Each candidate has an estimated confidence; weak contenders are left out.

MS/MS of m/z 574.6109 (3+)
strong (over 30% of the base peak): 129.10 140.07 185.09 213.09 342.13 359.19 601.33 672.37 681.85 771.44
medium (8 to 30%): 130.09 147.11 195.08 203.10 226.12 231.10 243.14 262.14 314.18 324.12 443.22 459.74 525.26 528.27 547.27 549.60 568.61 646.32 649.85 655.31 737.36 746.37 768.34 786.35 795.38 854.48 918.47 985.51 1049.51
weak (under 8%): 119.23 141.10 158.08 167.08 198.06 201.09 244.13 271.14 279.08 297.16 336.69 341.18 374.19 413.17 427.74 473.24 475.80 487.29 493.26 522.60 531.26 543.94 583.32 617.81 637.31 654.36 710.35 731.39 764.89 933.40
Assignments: 129.10 = y1-H2O, 130.09 = y1-NH3, 147.11 = y1, 201.09 = internal-EA, 203.10 = a2, 213.09 = b2-H2O, 231.10 = b2, 243.14 = internal-NK, 244.13 = y2-H2O, 262.14 = y2, 279.08 = internal-MM[Oxidation], 314.18 = internal-AK[GG], 336.69 = y6++, 341.18 = y3-H2O, 342.13 = b3-H2O, 359.19 = y3, 374.19 = internal-K[GG]M, 413.17 = b4-H2O, 427.74 = y8-CH4SO++, 443.22 = internal-EAK[GG], 459.74 = y8++, 487.29 = y4, 493.26 = y9-CH4SO++, 525.26 = y9++, 568.61 = parent-H2O+++, 583.32 = y5-H2O, 601.33 = y5, 646.32 = y10++, 649.85 = y11-CH4SO++, 654.36 = y6-H2O, 655.31 = b5-H2O, 672.37 = y6, 681.85 = y11++, 737.36 = y12-H2O++, 746.37 = y12++, 771.44 = y7, 786.35 = b6-H2O, 854.48 = y8-CH4SO, 918.47 = y8, 985.51 = y9-CH4SO, 1049.51 = y9
Proposed sequence: ETEAK[GG]MM[Oxidation]VANKPDK
Confidence: 0.98
Modified residues: a diglycine remnant of ubiquitin on K5 and oxidation on M7
Mass error: -0.9 ppm
Intensity explained: 73%
Backbone bonds with an ion: 12 of 13
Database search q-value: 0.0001
From protein: Sorting nexin-2 (Snx2, Q9CWK8)
Residues the ladder does not order: E1-T2

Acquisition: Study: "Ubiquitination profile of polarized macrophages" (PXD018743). The origin of the sample is Mus musculus. Sample details: material: macrophages; treatment: interleukin-4; extract: K-ε-GG ubiquitin remnant peptide enrichment. Protease: trypsin. Spectra were acquired by HCD fragmentation; the instrument was Q Exactive.